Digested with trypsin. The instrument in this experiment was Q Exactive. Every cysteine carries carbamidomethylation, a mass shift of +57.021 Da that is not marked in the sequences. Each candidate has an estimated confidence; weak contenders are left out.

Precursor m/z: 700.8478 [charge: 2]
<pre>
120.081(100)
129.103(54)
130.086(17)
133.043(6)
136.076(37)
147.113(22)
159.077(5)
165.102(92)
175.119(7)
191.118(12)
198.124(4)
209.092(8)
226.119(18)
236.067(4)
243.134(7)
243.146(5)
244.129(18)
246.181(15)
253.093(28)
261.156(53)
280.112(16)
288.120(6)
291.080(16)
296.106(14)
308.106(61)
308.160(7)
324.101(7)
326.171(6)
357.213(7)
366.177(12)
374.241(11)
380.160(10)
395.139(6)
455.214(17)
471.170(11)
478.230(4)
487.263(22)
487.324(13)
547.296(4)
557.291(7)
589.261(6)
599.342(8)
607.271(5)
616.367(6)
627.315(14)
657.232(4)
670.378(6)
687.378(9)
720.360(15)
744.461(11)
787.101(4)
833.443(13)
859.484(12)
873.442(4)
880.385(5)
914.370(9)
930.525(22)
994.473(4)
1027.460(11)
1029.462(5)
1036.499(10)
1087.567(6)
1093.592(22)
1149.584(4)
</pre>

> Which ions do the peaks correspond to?
y1 +K = 147.113; y2 +N = 261.156; y3 +I = 374.241; y4 +L = 487.324; y5 +E = 616.367; y6 +K = 744.461; y7 +D = 859.484; y8 +A = 930.525; y9 +Y = 1093.592; y9(2+) = 547.296; y10(2+) +C = 627.315; b2 +FC = 308.106; b3 +Y = 471.170; b5 +AD = 657.232; b7 +KE = 914.370; b8 +L = 1027.460; y1-H2O = 129.103; y1-NH3 = 130.086; y2-H2O = 243.146; y2-NH3 = 244.129; y3-NH3 = 357.213; y5-NH3 = 599.342; a2 = 280.112; EL internal = 243.134; CY-CO internal = 296.106; CY internal = 324.101; CYA internal = 395.139; YADK internal = 478.230; immonium F = 120.081; immonium C(cam) = 133.043; immonium Y = 136.076

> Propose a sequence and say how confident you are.
FCYADKELINK (0.99)

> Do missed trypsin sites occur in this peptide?
No cut occurred after K6, so the count is 1.

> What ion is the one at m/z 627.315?
m/z 627.315 represents y10(2+), namely the last 10 residues (CYADKELINK), charge 2+.

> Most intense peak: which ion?
The identity of the m/z 120.081 peak is immonium F: the immonium ion of phenylalanine.